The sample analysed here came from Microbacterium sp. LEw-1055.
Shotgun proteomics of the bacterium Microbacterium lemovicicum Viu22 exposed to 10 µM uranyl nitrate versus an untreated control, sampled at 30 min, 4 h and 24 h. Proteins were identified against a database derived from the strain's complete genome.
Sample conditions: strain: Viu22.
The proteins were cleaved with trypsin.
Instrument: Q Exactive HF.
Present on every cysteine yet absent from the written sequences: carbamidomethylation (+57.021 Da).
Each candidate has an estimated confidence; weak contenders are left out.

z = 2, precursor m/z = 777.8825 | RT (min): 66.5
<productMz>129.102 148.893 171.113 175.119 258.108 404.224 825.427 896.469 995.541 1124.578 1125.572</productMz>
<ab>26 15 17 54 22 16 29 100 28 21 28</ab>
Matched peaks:
| m/z | ion |
|---|---|
| 171.113 | int VA |
| 175.119 | y1 |
| 258.108 | int QE |
| 404.224 | y3-NH3 |
| 825.427 | y7 |
| 896.469 | y8 |
| 995.541 | y9 |
| 1124.578 | y10 |
Assignment: GSGTQEVATTMAFVR
Match confidence: 90%
Close rivals: nothing close
Molecular formula: C65H107N19O23S
Calculated monoisotopic mass: 1553.7508 Da
Error: -0.2 ppm
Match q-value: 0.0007
Stretches of unproven order: G1-Q5, T9-V14